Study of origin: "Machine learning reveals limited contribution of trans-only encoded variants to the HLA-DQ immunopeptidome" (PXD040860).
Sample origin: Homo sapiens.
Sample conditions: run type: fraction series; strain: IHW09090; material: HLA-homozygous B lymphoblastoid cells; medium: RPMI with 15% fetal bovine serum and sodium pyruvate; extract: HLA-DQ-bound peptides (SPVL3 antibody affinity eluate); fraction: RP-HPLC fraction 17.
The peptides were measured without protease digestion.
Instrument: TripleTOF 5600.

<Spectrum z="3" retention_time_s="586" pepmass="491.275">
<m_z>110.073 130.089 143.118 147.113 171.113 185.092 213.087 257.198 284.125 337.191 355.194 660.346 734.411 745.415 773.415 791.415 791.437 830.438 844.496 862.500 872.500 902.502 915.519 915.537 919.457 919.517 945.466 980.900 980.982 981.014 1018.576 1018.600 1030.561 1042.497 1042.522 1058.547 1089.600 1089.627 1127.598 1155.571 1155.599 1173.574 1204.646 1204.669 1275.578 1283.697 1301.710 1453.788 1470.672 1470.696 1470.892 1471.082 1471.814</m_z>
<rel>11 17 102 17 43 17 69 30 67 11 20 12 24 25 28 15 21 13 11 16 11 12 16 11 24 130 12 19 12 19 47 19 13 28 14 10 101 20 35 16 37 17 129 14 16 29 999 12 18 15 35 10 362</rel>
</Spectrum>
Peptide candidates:
1) AVPDAVGKCRSAGIK: 99%
Modifications: none | Theoretical neutral mass: 1470.7977 Da | Explained intensity: 77% | Cleavages seen: 9 of 14 | Order not fixed by the main ion series: A1-V2, C9-A12, G13-I14
Annotated peaks: a2+ = 143.12; y1+ = 147.11; b2+ = 171.11; internal PD-CO = 185.09; internal PD = 213.09; internal PDA = 284.13; y7+ = 734.41; y8-H2O+ = 844.50; y8+ = 862.50; y9-NH3+ = 902.50; y9+ = 919.52; y10+ = 1018.58; y11+ = 1089.63; a12+ = 1127.60; b12+ = 1155.60; y12+ = 1204.65; y13-H2O+ = 1283.70; y13+ = 1301.71; precursor+ = 1471.81